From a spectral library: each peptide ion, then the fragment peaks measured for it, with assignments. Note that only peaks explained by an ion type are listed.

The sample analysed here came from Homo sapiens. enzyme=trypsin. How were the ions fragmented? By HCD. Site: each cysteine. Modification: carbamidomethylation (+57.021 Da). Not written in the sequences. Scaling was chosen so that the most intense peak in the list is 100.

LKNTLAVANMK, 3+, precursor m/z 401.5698
(129.102,66) [y(1)-H2O] (130.087,26) [y(1)-NH3] (147.113,50) [y(1)]
(242.186,7) [b(2)] (278.153,26) [y(2)] (284.196,18) [LAV internal]
(285.156,22) [VAN internal] (356.190,6) [AVAN internal] (375.170,13) [y(3)-NH3]
(392.194,25) [y(3)] (429.283,7) [a(4)] (440.248,6) [b(4)-NH3]
(446.203,7) [y(4)-NH3] (457.279,21) [b(4)] (463.233,100) [y(4)]
(562.302,63) [y(5)] (570.362,7) [b(5)] (633.339,90) [y(6)]
(641.394,17) [b(6)] (729.397,22) [y(7)-NH3]
P(correct): 0.99

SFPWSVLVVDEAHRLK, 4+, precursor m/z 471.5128
(110.072,5) [H immonium] (120.081,51) [F immonium] (129.103,30) [y(1)-H2O]
(130.086,11) [y(1)-NH3] (147.113,28) [y(1)] (159.092,31) [W immonium]
(159.113,5) [SV-CO internal] (185.166,37) [VL-CO internal] (187.107,5) [SV internal]
(207.113,100) [a(2)] (213.160,18) [VL internal] (215.103,5) [VD internal]
(235.109,16) [b(2)] (256.145,29) [PW-CO internal] (260.197,17) [y(2)]
(284.140,23) [PW internal] (300.191,7) [SVL internal] (353.161,29) [PWS-H2O internal]
(371.172,7) [PWS internal] (377.222,10) [y(6)²⁺] (416.296,6) [y(3)]
(434.737,23) [y(7)²⁺] (484.270,84) [y(8)²⁺] (533.808,38) [y(9)²⁺]
(553.360,8) [y(4)] (590.347,30) [y(10)²⁺] (624.390,15) [y(5)]
(683.403,17) [y(12)²⁺] (753.431,20) [y(6)] (868.469,39) [y(7)]
(967.536,10) [y(8)] (1066.613,7) [y(9)]
P(correct): 0.99

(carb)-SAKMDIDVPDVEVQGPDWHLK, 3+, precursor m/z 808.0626
(201.123,24) [DI-CO internal] (213.087,53) [PD internal] (228.134,8) [VQ internal]
(229.118,25) [DI internal] (247.075,13) [MD internal] (251.150,11) [HL internal]
(260.196,8) [y(2)] (285.156,18) [VQG internal] (312.155,30) [DVP internal]
(313.151,45) [b(3)-NH3] (324.146,8) [WH internal] (330.177,75) [b(3)]
(344.144,46) [DID internal] (397.254,25) [y(3)] (441.197,53) [PDVE internal]
(443.211,10) [b(4)-H2O] (475.186,25) [MDID internal] (482.239,10) [y(8)-NH3²⁺]
(540.269,25) [PDVEV internal] (559.217,7) [b(5)-NH3] (576.243,8) [b(5)]
(583.336,34) [y(4)] (668.328,18) [PDVEVQ internal] (672.304,11) [b(12)²⁺]
(751.870,9) [y(13)-NH3²⁺] (760.379,74) [y(13)²⁺] (786.340,7) [b(7)-H2O]
(787.335,8) [b(7)-NH3] (795.412,28) [y(6)] (809.914,17) [y(14)²⁺]
(852.435,100) [y(7)] (867.422,9) [y(15)²⁺] (886.395,11) [b(8)-NH3]
(903.421,16) [b(8)] (962.474,8) [y(8)-H2O] (963.469,60) [y(8)-NH3]
(980.494,27) [y(8)] (1079.563,48) [y(9)] (1208.607,36) [y(10)]
(1307.667,9) [y(11)] (1422.699,10) [y(12)] (1519.753,94) [y(13)]
P(correct): 0.99